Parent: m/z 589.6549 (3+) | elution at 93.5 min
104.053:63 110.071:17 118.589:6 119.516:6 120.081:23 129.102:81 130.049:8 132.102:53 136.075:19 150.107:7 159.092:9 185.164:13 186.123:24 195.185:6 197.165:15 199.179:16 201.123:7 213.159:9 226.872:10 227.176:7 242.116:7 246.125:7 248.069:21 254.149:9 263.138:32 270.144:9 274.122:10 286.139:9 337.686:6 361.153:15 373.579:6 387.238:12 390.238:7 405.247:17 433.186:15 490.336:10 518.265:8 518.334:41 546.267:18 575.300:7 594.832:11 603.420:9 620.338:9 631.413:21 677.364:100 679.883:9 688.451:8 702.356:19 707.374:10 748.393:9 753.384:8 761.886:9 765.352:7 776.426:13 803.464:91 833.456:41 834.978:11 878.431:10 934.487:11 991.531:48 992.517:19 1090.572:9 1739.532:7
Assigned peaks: 132.10 is y1, 620.34 is y5, 677.36 is y6, 776.43 is y7, 833.46 is y8, 405.25 is b3, 518.33 is b4, 631.41 is b5, 688.45 is b6, 803.46 is b7, 991.53 is b9, 761.89 is b14^2+, 227.18 is y2-H2O, 387.24 is b3-H2O, 753.38 is b14-NH3^2+, 490.34 is a4, 603.42 is a5, 186.12 is int GK, 246.13 is int C(cam)L-CO, 248.07 is int SC(cam), 274.12 is int C(cam)L, 286.14 is int IGD, 361.15 is int SC(cam)L, 390.24 is int YII, 433.19 is int GKSC(cam), 104.05 is imm(M), 136.08 is imm(Y)
ID: KYIIIGDMGVGKSC(cam)LL
Assignment confidence: almost certain
Also possible: none
Formula: C79H135N19O22S2
Share of listed intensity explained: 60%
Cleavages seen: 11 of 15
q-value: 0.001
Protein: Ras-related protein Rab-14 (RAB14, P61106)
Location: 13-28
Organism: Homo sapiens
Precursor neutral mass: 1765.943 Da

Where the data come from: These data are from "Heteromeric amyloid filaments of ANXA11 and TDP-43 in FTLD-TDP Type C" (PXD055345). In terms of species, the sample is from Homo sapiens. The sample: material: prefrontal cortex, sarkosyl-insoluble filament extract; clinical group: FTLD-TDP type C; extract: sarkosyl-insoluble, chymotrypsin digest; fraction: 5. Digestion was done with chymotrypsin. MS2 spectra: HCD, acquired on Q Exactive Plus.